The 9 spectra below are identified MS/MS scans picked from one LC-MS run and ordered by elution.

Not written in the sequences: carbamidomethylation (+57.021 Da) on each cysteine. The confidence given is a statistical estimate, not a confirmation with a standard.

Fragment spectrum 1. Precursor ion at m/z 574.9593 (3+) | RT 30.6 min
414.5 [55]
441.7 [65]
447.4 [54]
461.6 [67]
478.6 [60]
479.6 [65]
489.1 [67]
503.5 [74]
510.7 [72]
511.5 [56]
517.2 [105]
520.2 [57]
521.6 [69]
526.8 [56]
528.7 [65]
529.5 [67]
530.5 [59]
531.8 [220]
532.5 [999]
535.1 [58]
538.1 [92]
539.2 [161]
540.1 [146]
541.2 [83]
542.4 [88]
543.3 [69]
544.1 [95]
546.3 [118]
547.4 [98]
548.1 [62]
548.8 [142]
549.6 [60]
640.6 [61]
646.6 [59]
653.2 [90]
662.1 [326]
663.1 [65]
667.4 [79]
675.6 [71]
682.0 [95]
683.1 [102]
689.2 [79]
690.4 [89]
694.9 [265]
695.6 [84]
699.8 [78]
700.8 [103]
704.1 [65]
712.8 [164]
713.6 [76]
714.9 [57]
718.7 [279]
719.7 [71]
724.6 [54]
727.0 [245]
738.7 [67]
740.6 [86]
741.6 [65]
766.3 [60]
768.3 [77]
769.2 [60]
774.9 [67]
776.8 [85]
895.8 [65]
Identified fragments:
mz,ion
517.2,b9(2+) or y13(3+)
538.1,b5
546.3,y14(3+)
662.1,y11(2+)
667.4,b6
682.0,b12(2+)
690.4,y6
718.7,y12(2+)
768.3,b7
Putative peptide: SSIIHETQHEEALTK
Chance of being right: 99%
Chemical formula: C73H119N21O27
Precursor error: -1.4 ppm
Source protein: Titin (sls, Q9I7U4)

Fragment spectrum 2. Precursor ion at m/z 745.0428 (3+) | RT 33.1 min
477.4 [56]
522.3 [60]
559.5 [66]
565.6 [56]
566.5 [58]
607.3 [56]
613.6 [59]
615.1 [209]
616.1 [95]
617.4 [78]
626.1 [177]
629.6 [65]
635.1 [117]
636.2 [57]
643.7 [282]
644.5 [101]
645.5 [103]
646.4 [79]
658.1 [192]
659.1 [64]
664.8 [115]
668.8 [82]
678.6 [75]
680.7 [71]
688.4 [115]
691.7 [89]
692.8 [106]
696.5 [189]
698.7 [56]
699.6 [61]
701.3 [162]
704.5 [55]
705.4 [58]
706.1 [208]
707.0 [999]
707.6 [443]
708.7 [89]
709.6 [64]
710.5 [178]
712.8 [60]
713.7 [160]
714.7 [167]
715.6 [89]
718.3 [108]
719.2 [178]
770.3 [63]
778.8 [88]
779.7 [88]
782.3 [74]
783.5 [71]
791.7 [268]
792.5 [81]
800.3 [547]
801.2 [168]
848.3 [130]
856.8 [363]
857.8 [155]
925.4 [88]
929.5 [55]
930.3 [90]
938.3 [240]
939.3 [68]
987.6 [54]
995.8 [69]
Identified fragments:
mz,ion
522.3,b5
615.1,y10(2+)
643.7,y11(2+)
678.6,b13(2+)
707.0,y19(3+)
707.6,y12(2+)
800.3,y14(2+)
856.8,y15(2+)
930.3,b9-H2O
938.3,y16(2+)
Putative peptide: DGGEYIQGQGPPRPQQPRPR
Chance of being right: 90%
Chemical formula: C95H149N33O30
Precursor error: -3.7 ppm
Source protein: LD37574p (yps, Q95RE4)

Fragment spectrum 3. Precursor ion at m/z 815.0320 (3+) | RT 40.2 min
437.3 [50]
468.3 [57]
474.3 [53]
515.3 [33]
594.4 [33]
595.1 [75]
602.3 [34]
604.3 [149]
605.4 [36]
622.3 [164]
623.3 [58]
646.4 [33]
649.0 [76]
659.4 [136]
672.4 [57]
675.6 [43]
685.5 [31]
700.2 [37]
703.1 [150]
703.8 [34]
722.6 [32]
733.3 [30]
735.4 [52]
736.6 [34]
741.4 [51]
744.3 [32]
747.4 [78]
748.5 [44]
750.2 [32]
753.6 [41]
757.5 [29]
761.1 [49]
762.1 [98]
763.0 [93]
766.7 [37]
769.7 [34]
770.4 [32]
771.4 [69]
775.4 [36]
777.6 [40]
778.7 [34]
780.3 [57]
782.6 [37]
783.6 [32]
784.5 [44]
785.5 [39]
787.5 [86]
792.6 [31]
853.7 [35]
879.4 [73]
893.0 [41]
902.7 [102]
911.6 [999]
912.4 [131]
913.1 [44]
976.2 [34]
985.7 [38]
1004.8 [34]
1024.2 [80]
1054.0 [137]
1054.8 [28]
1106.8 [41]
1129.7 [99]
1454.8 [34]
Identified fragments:
mz,ion
474.3,y6
602.3,y8
604.3,b9-H2O
605.4,b9-H2O 13C
622.3,b9
623.3,b9 13C
659.4,y9
675.6,y18(2+)
777.6,y20(2+)
879.4,y11
893.0,b24(2+)
911.6,y24(2+)
1024.2,y27(2+)
1129.7,y30(2+)
Putative peptide: GGAPGGPGAPGGGGFGGQGGGGGYGGAGGGAGR
Chance of being right: 90%
Chemical formula: C100H147N37O36
Precursor error: -2.8 ppm

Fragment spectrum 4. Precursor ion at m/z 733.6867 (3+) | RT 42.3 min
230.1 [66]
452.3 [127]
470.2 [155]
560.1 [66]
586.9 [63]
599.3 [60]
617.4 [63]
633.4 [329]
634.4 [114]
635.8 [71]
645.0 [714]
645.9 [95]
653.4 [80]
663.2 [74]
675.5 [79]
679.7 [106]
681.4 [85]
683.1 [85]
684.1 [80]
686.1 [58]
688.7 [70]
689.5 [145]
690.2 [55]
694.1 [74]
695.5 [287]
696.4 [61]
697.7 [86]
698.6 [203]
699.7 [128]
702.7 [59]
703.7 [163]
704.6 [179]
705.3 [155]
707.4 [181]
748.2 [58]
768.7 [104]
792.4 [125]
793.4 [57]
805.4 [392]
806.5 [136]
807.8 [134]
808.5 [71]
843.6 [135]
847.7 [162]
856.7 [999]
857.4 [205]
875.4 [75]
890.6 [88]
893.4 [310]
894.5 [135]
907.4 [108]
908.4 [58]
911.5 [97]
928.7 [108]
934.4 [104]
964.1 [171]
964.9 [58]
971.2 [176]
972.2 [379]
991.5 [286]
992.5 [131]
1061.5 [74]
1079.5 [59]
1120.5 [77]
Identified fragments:
mz,ion
470.2,b4-H2O
633.4,y5
634.4,y5 13C
635.8,y12-H2O(2+)
645.0,y12(2+)
695.5,y13(2+)
697.7,b13(2+)
748.2,y6
792.4,b7-H2O
805.4,y7
806.5,y7 13C
807.8,y15(2+)
856.7,y16(2+)
893.4,b8-H2O
894.5,b8-H2O 13C
911.5,b8
934.4,y8
971.2,y18(2+)
991.5,y9
992.5,y9 13C
1061.5,b10-H2O
1079.5,b10
1120.5,y10
Putative peptide: EETKPPQTPAEGEGDPEFIK
Chance of being right: 99%
Chemical formula: C96H147N23O36
Precursor error: +0.2 ppm

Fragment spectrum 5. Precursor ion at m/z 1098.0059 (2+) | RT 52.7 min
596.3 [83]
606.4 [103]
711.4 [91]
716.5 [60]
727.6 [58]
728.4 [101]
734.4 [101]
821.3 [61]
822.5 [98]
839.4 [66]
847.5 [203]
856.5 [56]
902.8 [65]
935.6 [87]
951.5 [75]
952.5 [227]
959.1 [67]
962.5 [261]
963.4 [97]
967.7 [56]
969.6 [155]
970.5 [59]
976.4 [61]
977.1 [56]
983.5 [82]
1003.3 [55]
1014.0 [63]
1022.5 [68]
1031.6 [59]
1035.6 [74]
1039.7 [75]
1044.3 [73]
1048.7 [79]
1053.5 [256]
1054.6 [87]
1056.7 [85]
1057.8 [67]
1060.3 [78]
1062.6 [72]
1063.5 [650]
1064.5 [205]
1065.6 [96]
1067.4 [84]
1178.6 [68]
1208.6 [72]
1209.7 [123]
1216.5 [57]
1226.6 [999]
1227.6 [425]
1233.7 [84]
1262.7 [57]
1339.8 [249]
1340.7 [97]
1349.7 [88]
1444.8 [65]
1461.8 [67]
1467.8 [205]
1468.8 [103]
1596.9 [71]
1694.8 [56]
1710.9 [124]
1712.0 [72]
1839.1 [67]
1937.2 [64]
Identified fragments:
mz,ion
606.4,y5
711.4,b6-NH3
716.5,y6-H2O
728.4,b6
734.4,y6
839.4,b7-NH3
847.5,y7
856.5,b7
951.5,b8-H2O
952.5,b8-NH3
962.5,y8
963.4,y8 13C
967.7,y16-H2O(2+)
969.6,b8
970.5,b8 13C
1063.5,y9
1064.5,y9 13C
1208.6,y10-H2O
1209.7,y10-NH3
1226.6,y10
1227.6,y10 13C
1233.7,b10
1339.8,y11
1340.7,y11 13C
1444.8,b12-NH3
1461.8,b12
1467.8,y12
1468.8,y12 13C
1596.9,y13
1710.9,y14
1712.0,y14 13C
Putative peptide: NEIQNEQIYTDLQCNANK
Chance of being right: 99%
Chemical formula: C90H143N27O35S
Precursor error: +0.5 ppm

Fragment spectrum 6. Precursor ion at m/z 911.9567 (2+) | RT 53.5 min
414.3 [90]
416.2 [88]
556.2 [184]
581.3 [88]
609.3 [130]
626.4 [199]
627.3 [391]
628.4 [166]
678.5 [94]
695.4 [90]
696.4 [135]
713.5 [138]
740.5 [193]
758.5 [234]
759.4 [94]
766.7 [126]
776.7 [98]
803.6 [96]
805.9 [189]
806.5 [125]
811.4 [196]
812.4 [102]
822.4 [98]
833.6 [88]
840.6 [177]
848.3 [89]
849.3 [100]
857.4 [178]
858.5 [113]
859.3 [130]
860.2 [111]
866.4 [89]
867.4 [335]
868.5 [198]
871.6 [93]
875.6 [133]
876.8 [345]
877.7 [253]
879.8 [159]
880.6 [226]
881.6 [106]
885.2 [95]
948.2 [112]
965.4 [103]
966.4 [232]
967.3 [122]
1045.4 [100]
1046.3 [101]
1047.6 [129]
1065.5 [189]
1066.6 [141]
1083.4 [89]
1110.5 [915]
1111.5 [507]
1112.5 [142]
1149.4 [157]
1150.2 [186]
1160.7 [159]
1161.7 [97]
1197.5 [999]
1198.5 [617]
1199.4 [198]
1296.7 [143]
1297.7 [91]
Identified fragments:
mz,ion
609.3,b6-NH3
626.4,b6
695.4,b7-H2O
696.4,b7-NH3
713.5,b7
740.5,y6 or y14-H2O(2+)
805.9,y15(2+)
811.4,y7
812.4,y7 13C
1110.5,y10
1111.5,y10 13C
1197.5,y11
1198.5,y11 13C
1296.7,y12
1297.7,y12 13C
Putative peptide: LVISNVSPSDAGNYVCK
Chance of being right: 90%
Chemical formula: C78H127N21O27S
Precursor error: +3.2 ppm
Source protein: Terribly reduced optic lobes, isoform BD (trol, A0ACD4DAU3)

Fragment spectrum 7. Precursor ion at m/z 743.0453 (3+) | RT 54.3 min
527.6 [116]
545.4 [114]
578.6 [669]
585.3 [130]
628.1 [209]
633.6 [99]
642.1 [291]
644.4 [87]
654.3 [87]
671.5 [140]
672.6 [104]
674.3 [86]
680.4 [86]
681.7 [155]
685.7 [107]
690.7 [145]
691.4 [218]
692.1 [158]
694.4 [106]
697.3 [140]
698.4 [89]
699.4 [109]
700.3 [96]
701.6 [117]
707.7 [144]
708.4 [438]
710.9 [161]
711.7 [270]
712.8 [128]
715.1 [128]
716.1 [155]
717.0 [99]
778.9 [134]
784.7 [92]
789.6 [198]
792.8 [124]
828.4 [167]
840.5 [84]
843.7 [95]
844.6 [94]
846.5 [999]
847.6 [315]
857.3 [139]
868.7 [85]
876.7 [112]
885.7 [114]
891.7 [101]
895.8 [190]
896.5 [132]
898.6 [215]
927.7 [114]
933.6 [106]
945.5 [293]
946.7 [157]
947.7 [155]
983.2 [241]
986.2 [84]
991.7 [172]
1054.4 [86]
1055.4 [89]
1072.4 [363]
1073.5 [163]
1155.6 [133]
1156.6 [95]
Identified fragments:
mz,ion
545.4,y5
578.6,y11(2+)
585.3,b12(2+)
671.5,b7
674.3,y6
691.4,b14(2+)
778.9,y15(2+)
789.6,y7
843.7,y16(2+)
846.5,y8
847.6,y8 13C
885.7,b18(2+)
945.5,y9
946.7,y9 13C
991.7,b20(2+)
1072.4,b11
1073.5,b11 13C
1155.6,y11
1156.6,y11 13C
Putative peptide: VSAVNAEGESQPLVGDESIVAR
Chance of being right: 90%
Chemical formula: C93H155N27O36
Precursor error: +0.6 ppm
Source protein: Bent, isoform F (bt, D1YSG0)

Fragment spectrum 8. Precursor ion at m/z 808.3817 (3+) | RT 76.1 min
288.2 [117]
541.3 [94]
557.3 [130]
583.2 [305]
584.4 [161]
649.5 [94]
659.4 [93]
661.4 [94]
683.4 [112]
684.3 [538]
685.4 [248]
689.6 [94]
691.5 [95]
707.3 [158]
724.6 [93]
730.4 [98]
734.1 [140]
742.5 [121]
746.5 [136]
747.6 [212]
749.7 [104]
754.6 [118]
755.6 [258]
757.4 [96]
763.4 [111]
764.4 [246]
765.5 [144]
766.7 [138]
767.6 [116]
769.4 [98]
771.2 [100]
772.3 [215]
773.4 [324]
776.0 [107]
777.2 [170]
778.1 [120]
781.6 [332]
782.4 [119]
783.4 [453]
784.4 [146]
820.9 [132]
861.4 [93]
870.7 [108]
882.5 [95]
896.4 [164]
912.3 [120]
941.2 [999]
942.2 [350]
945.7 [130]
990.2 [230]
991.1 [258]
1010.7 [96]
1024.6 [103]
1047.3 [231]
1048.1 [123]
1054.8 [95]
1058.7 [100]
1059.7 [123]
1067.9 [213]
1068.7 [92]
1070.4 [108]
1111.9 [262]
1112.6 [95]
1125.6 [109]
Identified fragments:
mz,ion
583.2,y4
661.4,b6
684.3,y5
685.4,y5 13C
764.4,b14(2+)
783.4,y6
784.4,y6 13C
820.9,b15(2+)
870.7,b16(2+)
896.4,y7
990.2,y17(2+)
1024.6,y8
1054.8,y18(2+)
1125.6,y9
Putative peptide: EGEETDSKPDPLTQLVTTFCR
Chance of being right: 90%
Chemical formula: C102H163N27O39S
Precursor error: -3.7 ppm

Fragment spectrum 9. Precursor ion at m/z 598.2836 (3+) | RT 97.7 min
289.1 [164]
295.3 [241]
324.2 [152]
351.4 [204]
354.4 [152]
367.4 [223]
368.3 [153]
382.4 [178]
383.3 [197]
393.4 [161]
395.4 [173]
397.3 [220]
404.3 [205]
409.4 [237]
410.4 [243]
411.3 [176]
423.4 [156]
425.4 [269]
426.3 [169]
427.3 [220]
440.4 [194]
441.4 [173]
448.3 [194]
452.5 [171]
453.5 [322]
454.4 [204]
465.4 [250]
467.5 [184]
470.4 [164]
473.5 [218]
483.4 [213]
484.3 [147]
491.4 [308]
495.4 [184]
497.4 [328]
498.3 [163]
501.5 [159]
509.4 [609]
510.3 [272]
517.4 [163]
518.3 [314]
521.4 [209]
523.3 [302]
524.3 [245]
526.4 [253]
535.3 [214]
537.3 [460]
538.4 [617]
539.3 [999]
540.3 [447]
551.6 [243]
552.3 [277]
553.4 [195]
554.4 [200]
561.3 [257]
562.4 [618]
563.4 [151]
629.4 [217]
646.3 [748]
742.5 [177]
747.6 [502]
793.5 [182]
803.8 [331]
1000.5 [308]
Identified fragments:
mz,ion
289.1,y3
295.3,y6(2+)
397.3,y8(2+)
404.3,y4
518.3,y5
526.4,y10(2+)
646.3,y7
742.5,b7
747.6,y14(2+)
793.5,y8
803.8,y15(2+)
1000.5,b9
Putative peptide: DALTDLLEEFGANDGGR
Chance of being right: 99%
Chemical formula: C75H117N21O30
Precursor error: +0.8 ppm
Source protein: Purine-rich binding protein-alpha, isoform B (Pur-alpha, Q9V4D9)

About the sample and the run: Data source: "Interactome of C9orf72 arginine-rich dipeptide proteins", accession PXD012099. The sample was sourced from Drosophila melanogaster. Tandem affinity purification (protein G/streptavidin GSTAP tag, TEV cleavage) of dipeptide proteins from fly heads; trypsin digestion; C8 tip cleanup; nanoLC C18 90 min gradient; LTQ Orbitrap Velos top-15 DDA with CID; Mascot search. Sample conditions: material: brain (adult neurons); genotype: elavGS-driven polyPR (90-100 repeats) with GSTAP tag; treatment: bait: polyPR; extract: tandem affinity purification (GSTAP). The proteins underwent trypsin digestion. Fragmentation: CID; instrument: LTQ Orbitrap Velos. The fragment scans are low resolution (about ±0.5 m/z).